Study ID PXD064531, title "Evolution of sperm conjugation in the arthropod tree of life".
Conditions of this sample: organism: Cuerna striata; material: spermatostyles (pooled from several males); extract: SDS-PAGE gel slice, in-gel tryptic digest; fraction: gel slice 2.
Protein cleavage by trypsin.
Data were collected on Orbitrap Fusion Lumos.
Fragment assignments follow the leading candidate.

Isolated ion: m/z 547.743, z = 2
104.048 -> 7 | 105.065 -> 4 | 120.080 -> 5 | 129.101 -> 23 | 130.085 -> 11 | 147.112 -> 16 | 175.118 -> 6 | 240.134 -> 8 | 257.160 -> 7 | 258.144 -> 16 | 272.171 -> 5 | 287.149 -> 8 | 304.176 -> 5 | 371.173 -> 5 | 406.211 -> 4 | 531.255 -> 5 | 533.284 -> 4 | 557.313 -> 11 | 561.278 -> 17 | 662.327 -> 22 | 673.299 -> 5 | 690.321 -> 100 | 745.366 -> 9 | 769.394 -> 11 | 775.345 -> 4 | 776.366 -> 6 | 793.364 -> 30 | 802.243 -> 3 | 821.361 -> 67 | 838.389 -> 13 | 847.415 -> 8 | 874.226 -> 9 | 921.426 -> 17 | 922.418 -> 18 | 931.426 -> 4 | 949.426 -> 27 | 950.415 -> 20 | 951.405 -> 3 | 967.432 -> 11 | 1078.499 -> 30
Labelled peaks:
  129.101 y1-H2O
  130.085 y1-NH3
  147.112 y1
  662.327 y6
  776.366 y7
  847.415 y8
Suggested sequence: SC(cam)ANVDEATK
Posterior probability: 90%
Modified residues: carbamidomethylation on C2; Calculated mass: 1093.4710 Da; Intensity explained: 15%; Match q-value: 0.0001; Neutral mass: 1093.471 Da; Residues the ladder does not order: S1-C2, V5-T9
Apparently also in the isolation window: FRQEEMQK, 2+, precursor 548.27. Ions: b2 304.176, y3 406.211, b4 561.278, b5 690.321, b6 821.361, b7 949.426